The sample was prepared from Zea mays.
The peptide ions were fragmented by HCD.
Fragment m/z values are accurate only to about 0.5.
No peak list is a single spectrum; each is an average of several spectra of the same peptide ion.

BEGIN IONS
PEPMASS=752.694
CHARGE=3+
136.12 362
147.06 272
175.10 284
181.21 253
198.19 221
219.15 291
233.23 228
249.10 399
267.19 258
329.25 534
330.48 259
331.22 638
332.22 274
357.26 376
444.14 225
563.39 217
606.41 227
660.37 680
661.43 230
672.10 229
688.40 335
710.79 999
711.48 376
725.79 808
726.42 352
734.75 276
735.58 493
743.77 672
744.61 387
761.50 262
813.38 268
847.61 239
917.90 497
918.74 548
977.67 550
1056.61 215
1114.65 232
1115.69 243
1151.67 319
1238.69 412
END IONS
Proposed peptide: GSASPYASSPSLGGFETPPHPGR [highly likely, 90%]
PTMs: none
Chemical formula: C99H146N28O33
Monoisotopic mass: 2255.0607 Da
Share of listed intensity explained: 29%
Bond coverage: 7 of 22
Fragment annotation: 175.10 y1+, 329.25 y3+, 660.37 y6+, 761.50 y7+, 1151.67 y11+, 977.67 y19++, 1056.61 y21++, 198.19 b3-H2O+, 606.41 a7+, 563.39 y5+ or b6+, 847.61 y17++ or b18++, 136.12 immonium Y, 661.43 y6+ iso1